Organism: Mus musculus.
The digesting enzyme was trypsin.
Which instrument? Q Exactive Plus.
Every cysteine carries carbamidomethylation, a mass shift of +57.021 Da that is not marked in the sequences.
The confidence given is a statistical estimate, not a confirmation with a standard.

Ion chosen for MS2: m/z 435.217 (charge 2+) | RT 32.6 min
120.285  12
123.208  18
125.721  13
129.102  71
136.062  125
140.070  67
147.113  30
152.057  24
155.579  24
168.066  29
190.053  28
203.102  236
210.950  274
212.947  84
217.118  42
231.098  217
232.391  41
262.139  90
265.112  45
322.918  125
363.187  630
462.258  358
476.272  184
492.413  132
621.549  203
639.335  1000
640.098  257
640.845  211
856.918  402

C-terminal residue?
Lysine [K].

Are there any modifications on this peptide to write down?
Nope.

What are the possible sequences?
  ETYLSEK (high)

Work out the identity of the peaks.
[(129.10, "y1-H2O"), (147.11, "y1"), (203.10, "a2"), (231.10, "b2"), (363.19, "y3"), (476.27, "y4"), (639.34, "y5")]

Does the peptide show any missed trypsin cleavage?
Zero missed sites.

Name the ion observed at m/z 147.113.
Peak m/z 147.113 -> y1: the last residue (K), charge 1+.

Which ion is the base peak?
The signal at m/z 639.335 is annotated y5: the last 5 residues (YLSEK), charge 1+.